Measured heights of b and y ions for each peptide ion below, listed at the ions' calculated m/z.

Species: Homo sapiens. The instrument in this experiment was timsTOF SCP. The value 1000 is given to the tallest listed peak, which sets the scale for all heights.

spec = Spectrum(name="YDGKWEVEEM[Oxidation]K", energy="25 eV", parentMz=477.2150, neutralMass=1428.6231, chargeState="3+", ms2=[(279.10,658,"b2"),(294.15,980,"y2"),(423.19,555,"y3"),(464.21,368,"b4"),(504.23,1000,"b8++"),(547.76,755,"y8++"),(552.23,77,"y4"),(576.27,671,"y9++"),(633.79,529,"y10++"),(651.30,665,"y5"),(779.34,600,"b6"),(966.42,342,"y7"),(1136.49,58,"b9")])

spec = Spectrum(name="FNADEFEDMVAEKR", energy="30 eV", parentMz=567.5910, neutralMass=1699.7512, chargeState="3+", ms2=[(262.12,246,"b2"),(301.68,739,"y5++"),(303.21,296,"y2"),(333.16,549,"b3"),(432.26,620,"y3"),(448.18,542,"b4"),(503.29,768,"y4"),(562.77,641,"y9++"),(577.23,430,"b5"),(602.36,768,"y5"),(627.30,944,"y10++"),(684.81,930,"y11++"),(720.33,845,"y12++"),(733.40,514,"y6"),(777.35,627,"y13++"),(848.43,1000,"y7"),(853.34,634,"b7"),(977.47,556,"y8")])

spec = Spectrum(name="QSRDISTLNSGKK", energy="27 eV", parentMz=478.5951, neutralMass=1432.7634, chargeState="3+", ms2=[(267.16,1000,"y5++"),(275.21,677,"y2"),(332.23,548,"y3"),(344.17,813,"b6++"),(394.70,613,"b7++"),(419.26,497,"y4"),(451.24,987,"b8++"),(487.23,755,"b4"),(533.30,613,"y5"),(600.31,929,"b5"),(644.34,807,"b12++"),(646.39,284,"y6"),(687.34,452,"b6"),(747.44,516,"y7"),(788.39,400,"b7"),(901.47,400,"b8"),(1015.52,155,"b9")])